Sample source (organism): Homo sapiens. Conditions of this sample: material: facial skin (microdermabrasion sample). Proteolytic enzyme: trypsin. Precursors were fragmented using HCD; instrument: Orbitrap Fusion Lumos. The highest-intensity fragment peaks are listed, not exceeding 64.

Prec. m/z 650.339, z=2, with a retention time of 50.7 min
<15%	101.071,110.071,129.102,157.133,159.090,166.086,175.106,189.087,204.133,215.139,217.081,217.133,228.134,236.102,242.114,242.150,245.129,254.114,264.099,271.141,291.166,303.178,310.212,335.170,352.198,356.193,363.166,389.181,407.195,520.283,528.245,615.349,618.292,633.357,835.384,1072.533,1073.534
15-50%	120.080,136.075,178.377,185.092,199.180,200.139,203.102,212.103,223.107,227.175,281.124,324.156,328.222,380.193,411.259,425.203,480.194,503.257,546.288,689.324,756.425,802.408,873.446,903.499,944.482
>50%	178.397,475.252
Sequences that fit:
1. NLQAAIADAEQR (99%)
Theoretical neutral mass: 1298.6579 Da
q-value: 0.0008
Order taken from the database: N1-L2, A9-E10, Q11-R12
Labelled peaks:
y2 +QR: 303.178
y4 +AE: 503.257
y5 +D: 618.292
y6 +A: 689.324
y7 +I: 802.408
y8 +A: 873.446
y9 +A: 944.482
y10 +Q: 1072.533
b2 +NL: 228.134
b3 +Q: 356.193
a2: 200.139
imm. Q: 101.071
y10 M+1: 1073.534